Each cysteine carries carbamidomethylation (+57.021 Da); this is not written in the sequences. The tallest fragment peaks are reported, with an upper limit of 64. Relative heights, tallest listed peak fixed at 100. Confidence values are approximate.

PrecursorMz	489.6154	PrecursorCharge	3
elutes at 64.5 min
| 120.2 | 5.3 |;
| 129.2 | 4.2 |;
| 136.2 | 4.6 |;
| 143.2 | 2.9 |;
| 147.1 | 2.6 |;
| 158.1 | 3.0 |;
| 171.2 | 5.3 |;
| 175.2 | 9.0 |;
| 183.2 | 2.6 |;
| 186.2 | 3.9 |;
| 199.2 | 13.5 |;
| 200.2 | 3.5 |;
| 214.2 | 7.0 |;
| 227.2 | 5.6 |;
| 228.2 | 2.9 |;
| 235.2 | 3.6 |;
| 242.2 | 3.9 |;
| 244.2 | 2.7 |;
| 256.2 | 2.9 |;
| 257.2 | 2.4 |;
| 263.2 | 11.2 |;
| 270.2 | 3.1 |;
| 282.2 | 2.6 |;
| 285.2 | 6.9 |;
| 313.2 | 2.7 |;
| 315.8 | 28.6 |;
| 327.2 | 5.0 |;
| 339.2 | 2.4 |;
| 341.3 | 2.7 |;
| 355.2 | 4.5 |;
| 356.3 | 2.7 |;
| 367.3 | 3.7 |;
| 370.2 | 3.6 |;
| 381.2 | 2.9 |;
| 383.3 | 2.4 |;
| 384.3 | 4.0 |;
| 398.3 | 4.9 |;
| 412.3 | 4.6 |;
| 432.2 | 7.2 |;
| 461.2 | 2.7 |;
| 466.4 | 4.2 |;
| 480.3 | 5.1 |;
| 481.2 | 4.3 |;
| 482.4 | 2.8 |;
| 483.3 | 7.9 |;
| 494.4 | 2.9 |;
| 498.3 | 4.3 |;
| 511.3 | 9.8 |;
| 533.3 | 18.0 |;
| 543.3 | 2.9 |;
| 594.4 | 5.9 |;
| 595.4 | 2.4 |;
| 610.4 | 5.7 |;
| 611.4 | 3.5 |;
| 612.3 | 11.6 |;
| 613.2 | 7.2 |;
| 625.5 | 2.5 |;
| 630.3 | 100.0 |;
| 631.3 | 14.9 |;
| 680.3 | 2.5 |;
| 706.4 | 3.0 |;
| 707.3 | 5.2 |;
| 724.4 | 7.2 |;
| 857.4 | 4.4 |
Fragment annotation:
158.1,y_1-NH3
175.2,y_1
199.2,a_2
227.2,b_2
315.8,y_5²⁺
327.2,a_3
355.2,b_3
412.3,b_4
432.2,y_3
494.4,b_5-NH3
511.3,b_5
533.3,y_4
610.4,b_6
630.3,y_5
631.3,y_5 iso1
724.4,b_7
857.4,y_7
Candidate: LLQGVVNIPTQER (prob. 99%)
Chemical formula: C64H111N19O20; Monoisotopic mass: 1465.8253 Da; Matched intensity: 56%; Bonds covered: 10 of 12; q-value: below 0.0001; Precursor neutral mass: 1465.824 Da; Stretches of unproven order: Q11-E12

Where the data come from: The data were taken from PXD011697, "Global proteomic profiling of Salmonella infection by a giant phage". This one is from Salmonella phage SPN3US. The sample: material: cells; medium: M9CA medium with glucose. enzyme=trypsin. The instrument used was Orbitrap Fusion Lumos. Fragment tolerance: 0.5 m/z.